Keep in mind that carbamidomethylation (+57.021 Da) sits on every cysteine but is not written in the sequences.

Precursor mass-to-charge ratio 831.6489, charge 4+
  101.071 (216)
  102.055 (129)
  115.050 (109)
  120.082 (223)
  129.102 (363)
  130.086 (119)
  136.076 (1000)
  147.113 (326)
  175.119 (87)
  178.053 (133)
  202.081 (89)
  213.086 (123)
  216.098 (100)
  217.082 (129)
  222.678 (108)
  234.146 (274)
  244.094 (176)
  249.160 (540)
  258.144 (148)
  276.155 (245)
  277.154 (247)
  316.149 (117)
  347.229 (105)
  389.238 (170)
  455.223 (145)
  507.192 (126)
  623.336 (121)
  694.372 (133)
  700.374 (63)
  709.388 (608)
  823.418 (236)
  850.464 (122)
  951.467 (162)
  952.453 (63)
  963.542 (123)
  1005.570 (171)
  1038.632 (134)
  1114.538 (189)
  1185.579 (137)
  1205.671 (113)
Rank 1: YLSEVASGDNKQTTVSNSQQAYQEAFEISK at M+1 (confidence 85%); alternatively another sequence or form (confidence 15%)
Formula: C142H220N38O54 | Share of listed intensity explained: 64% | Cleavages seen: 10 of 29 | From protein: 14-3-3 protein beta/alpha (YWHAB, P31946) | Location: 130-159 | Species: Homo sapiens | Precursor neutral mass: 3322.566 Da (M+1 peak) | Order not fixed by the main ion series: Y1-L2, S3-Q20, F26-E27
Ion assignments:
- 136.076: Imm-Y
- 249.160: a2
- 129.102: y1-H2O
- 147.113: y1
- 234.146: y2
- 277.154: b2
- 823.418: y7
- 120.082: Imm-F
- 101.071: Imm-Q
- 1114.538: y9
- 951.467: y8
- 258.144: internal VAS
- 1185.579: y10
- 694.372: y6
- 217.082: internal SE
- 102.055: Imm-E
- 623.336: y5
- 130.086: y1-NH3
- 316.149: internal SEV
- 347.229: y3
- 216.098: internal SQ
- 202.081: internal SN

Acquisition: Biological source: Homo sapiens. Sample conditions: material: colon tissue; method: LC-MS/MS, Q Exactive HF. Protease: trypsin. Fragmentation was carried out by HCD.